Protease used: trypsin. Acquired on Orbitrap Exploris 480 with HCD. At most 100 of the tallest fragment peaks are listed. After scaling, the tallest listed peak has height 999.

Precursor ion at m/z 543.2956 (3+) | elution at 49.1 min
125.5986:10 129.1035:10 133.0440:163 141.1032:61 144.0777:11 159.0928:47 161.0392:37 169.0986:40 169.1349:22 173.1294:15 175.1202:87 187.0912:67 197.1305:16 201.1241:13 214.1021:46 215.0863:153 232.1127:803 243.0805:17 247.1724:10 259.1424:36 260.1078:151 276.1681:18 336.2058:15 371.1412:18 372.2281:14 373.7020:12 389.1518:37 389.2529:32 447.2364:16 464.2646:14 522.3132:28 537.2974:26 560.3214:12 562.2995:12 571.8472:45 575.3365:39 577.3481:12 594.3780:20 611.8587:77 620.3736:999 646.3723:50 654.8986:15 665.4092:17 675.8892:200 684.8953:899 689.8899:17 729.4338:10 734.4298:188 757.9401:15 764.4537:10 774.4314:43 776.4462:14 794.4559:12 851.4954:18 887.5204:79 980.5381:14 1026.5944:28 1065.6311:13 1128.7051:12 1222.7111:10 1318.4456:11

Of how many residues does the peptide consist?
It contains 13 residues.

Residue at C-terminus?
The residue is arginine (R).

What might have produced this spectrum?
C(cam)VEPVRLQAWLTR
Confidence in the match: 99%

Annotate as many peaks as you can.
133.0440 = a1 | 159.0928 = immonium W | 169.1349 = internal PV-28 | 175.1202 = y1 | 197.1305 = internal PV | 232.1127 = a2 | 259.1424 = y2-17 | 260.1078 = b2 | 276.1681 = y2 | 371.1412 = b3-18 | 372.2281 = y3-17 | 389.1518 = b3 | 389.2529 = y3 | 522.3132 = y8^2+ | 537.2974 = precursor-18^3+ | 571.8472 = y9^2+ | 575.3365 = y4 | 594.3780 = internal PVRLQ | 611.8587 = y10-17^2+ | 620.3736 = y10^2+ | 646.3723 = y5 | 665.4092 = internal PVRLQA | 675.8892 = y11-18^2+ | 684.8953 = y11^2+ | 734.4298 = y12^2+ | 774.4314 = y6 | 887.5204 = y7 | 1026.5944 = y8-17 | 1222.7111 = y10-17

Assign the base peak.
The ion at m/z 620.3736 is y10^2+, corresponding to the last 10 residues (PVRLQAWLTR), charge 2+.

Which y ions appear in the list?
y1, y2, y3, y4, y5, y6, y7, y8, y9, y10, y11 and y12.